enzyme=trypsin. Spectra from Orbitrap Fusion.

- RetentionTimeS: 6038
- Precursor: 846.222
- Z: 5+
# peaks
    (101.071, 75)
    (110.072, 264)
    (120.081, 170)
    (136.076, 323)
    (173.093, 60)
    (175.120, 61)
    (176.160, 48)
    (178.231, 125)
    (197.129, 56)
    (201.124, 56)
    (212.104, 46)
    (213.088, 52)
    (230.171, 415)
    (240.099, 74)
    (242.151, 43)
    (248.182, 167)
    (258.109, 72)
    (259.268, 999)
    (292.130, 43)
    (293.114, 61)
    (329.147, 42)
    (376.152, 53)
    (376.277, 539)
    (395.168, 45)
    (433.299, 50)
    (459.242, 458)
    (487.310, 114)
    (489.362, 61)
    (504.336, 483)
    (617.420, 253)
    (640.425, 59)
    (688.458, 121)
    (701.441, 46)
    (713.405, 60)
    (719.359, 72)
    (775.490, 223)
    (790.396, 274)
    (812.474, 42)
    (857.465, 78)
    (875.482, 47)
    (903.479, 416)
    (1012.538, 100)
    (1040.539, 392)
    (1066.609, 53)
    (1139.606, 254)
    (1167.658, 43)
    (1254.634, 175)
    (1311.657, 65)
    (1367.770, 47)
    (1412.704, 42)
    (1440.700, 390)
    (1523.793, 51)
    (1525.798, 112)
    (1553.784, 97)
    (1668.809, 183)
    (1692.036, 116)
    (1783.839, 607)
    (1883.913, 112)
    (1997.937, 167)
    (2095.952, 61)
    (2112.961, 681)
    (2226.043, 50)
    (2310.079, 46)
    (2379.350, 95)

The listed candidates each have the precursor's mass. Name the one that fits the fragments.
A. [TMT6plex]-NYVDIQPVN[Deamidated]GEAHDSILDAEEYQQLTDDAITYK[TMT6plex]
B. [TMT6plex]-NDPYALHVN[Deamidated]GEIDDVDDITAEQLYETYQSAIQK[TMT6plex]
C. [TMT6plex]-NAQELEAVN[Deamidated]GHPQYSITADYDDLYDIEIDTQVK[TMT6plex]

[TMT6plex]-NDPYALHVN[Deamidated]GEIDDVDDITAEQLYETYQSAIQK[TMT6plex], labeled B. Matched b and y ions: 1 for A, 22 for B and 1 for C.

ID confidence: 0.99
Peak labels: 101.071 -> imm(Q) | 110.072 -> imm(H) | 136.076 -> imm(Y) | 173.093 -> internal TA | 213.088 -> internal DP | 230.171 -> whole tag | 240.099 -> internal EQ-H2O | 242.151 -> internal QL | 258.109 -> internal EQ | 292.130 -> internal YQ | 293.114 -> internal YE | 329.147 -> internal AEQ | 376.152 -> internal DPY | 376.277 -> y1 | 459.242 -> b2 | 487.310 -> y2-NH3 | 504.336 -> y2 | 617.420 -> y3 | 688.458 -> y4 | 719.359 -> b4 | 775.490 -> y5 | 790.396 -> b5 | 875.482 -> a6 | 903.479 -> b6 | 1012.538 -> a7 | 1040.539 -> b7 | 1066.609 -> y7 | 1139.606 -> b8 | 1167.658 -> y8 | 1254.634 -> b9 | 1311.657 -> b10 | 1412.704 -> a11 | 1440.700 -> b11 | 1525.798 -> a12 | 1553.784 -> b12 | 1668.809 -> b13 | 1783.839 -> b14 | 1997.937 -> b16 | 2095.952 -> b17-NH3 | 2112.961 -> b17 | 2226.043 -> b18 | 2310.079 -> b19-NH3